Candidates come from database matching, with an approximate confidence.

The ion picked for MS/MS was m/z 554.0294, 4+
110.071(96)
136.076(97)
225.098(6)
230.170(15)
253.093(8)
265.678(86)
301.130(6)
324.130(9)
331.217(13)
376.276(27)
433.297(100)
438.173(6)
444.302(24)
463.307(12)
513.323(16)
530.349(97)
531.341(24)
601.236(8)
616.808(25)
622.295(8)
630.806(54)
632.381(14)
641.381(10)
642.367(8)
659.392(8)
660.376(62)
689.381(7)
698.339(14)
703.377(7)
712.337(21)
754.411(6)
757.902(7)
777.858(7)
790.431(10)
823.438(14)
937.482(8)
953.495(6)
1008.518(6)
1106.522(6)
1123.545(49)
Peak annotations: 110.071: imm(H) | 136.076: imm(Y) | 225.098: int(DH-CO) | 230.170: tag ion | 253.093: int(DH) | 265.678: y3++ | 301.130: int(HY) | 324.130: int(ADH) | 331.217: b1 | 376.276: y1 | 433.297: y2 | 438.173: int(NADH) | 444.302: b2 | 513.323: b3-H2O | 530.349: y3 | 622.295: b9-NH3++ | 630.806: b9++ | 632.381: a4 | 641.381: y4-H2O | 642.367: b4-H2O | 659.392: y4 | 660.376: b4 | 712.337: b10++ | 777.858: b11++ | 790.431: y5 | 823.438: b5 | 937.482: b6 | 953.495: y6 | 1008.518: b7 | 1106.522: b8-NH3 | 1123.545: b8
Best candidate: (tmt)-TISEYNADHYMEPGK(tmt)
Confidence: secure, 99%
Modifications: a TMT 6/10/11-plex tag on the N-terminus and a TMT 6/10/11-plex tag on K15; Chemical formula: C92[13C]8H151N21[15N]2O31S; Monoisotopic mass: 2212.0876 Da; Share of listed intensity explained: 89%; Backbone bonds with an ion: 13 of 14; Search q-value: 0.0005; Measured neutral mass: 2212.088 Da; Stretches of unproven order: S3-E4

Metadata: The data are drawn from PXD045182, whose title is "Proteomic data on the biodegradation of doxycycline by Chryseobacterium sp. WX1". The sample was sourced from Chryseobacterium sp. P567. Experimental condition: strain: WX1; material: cells; time: 24 h; medium: doxycycline degradation medium. Digestion was done with trypsin. MS2 spectra: HCD, acquired on Orbitrap Exploris 480.